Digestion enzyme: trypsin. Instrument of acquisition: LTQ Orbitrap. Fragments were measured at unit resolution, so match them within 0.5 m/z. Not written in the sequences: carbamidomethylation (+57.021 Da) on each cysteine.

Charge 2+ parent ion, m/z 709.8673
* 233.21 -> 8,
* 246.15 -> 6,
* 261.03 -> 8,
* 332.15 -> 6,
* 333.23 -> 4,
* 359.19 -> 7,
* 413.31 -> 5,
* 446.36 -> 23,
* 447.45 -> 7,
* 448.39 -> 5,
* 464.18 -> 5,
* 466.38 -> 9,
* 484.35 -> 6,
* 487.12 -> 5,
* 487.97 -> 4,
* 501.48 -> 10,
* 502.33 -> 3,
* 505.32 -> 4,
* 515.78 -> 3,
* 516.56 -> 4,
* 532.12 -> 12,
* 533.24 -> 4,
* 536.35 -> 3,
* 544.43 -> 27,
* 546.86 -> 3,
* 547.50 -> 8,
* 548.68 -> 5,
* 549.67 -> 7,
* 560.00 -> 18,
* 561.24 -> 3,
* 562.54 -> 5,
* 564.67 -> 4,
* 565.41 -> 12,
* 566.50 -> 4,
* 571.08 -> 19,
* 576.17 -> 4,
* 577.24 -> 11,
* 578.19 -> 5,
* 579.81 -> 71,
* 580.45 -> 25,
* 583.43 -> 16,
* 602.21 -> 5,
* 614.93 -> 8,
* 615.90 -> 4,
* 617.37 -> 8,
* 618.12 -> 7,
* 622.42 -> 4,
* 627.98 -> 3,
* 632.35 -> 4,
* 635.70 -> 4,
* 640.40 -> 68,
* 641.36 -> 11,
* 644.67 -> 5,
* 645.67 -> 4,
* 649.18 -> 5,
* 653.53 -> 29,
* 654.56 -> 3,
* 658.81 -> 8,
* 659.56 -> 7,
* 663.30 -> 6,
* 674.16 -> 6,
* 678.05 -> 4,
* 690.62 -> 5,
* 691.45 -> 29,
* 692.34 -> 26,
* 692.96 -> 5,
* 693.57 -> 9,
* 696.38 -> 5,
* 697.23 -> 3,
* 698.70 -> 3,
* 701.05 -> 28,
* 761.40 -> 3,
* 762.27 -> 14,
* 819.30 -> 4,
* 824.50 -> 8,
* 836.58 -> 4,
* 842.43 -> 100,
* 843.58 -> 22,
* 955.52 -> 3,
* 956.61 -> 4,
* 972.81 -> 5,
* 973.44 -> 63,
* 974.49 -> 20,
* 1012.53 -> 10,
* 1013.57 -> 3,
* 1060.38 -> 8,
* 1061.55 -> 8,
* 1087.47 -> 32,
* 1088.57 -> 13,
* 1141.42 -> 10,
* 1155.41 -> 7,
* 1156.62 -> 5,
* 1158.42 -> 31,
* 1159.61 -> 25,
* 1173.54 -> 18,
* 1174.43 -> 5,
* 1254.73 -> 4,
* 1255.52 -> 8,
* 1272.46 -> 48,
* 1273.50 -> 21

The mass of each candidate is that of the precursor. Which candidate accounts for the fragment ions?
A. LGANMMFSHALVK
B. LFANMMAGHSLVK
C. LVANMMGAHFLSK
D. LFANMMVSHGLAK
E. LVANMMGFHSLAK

B. In terms of matched b and y ions, the counts are 11 for A, 20 for B, 3 for C, 15 for D and 5 for E.

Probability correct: 0.99
Fragment annotation:
246.15 → y(2)+
359.19 → y(3)+
583.43 → y(5)+
640.40 → y(6)+
842.43 → y(8)+
973.44 → y(9)+
1087.47 → y(10)+
544.43 → y(10)++
1158.42 → y(11)+
579.81 → y(11)++
653.53 → y(12)++
261.03 → b(2)+
332.15 → b(3)+
577.24 → b(5)+
1060.38 → b(10)+
1173.54 → b(11)+
1272.46 → b(12)+
565.41 → y(5)-H2O+
622.42 → y(6)-H2O+
824.50 → y(8)-H2O+
761.40 → b(7)-H2O+
762.27 → b(7)-NH3+
819.30 → b(8)-NH3+
1254.73 → b(12)-H2O+
1255.52 → b(12)-NH3+
233.21 → a(2)+
446.36 → y(4)+ or b(4)+
701.05 → parent-H2O++
566.50 → y(5)-H2O+ 13C
578.19 → b(5)+ 13C
641.36 → y(6)+ 13C
843.58 → y(8)+ 13C
974.49 → y(9)+ 13C
1088.57 → y(10)+ 13C
1159.61 → y(11)+ 13C
1174.43 → b(11)+ 13C
1273.50 → b(12)+ 13C